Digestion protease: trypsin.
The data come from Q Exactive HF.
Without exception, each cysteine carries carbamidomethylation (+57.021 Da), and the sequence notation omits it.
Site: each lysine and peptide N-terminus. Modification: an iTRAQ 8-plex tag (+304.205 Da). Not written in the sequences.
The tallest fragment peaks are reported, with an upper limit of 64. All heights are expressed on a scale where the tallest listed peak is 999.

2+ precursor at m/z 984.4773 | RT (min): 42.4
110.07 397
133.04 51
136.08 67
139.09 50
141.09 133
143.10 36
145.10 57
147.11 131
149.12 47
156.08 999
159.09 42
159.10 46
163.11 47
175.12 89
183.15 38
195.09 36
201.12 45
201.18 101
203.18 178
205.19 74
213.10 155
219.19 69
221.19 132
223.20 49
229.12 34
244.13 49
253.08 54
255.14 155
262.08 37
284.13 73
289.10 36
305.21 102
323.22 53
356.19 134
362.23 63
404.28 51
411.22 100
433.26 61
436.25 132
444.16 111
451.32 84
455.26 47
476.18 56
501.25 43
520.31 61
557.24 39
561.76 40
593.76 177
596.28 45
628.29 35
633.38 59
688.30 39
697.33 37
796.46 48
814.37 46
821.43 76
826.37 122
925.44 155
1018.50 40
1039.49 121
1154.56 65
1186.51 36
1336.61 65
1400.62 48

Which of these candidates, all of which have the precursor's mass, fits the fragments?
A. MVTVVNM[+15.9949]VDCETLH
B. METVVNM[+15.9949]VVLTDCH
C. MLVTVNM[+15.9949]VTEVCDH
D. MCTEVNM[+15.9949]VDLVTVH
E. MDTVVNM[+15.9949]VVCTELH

Selected: D, MCTEVNM[+15.9949]VDLVTVH. The matched b and y ions number 2 for A, 2 for B, 2 for C, 12 for D and 2 for E.

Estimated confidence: firm
Ions assigned:
156.08  y1
255.14  y2
356.19  y3
455.26  y4
436.25  b1
596.28  b2
697.33  b3
826.37  b4
925.44  b5
1039.49  b6
1186.51  b7
1400.62  b9
1336.61  b9-CH4SO
201.12  int VT
229.12  int EV
262.08  int CT
476.18  int NM[+15.9949]VD
110.07  imm. H
133.04  imm. C(cam)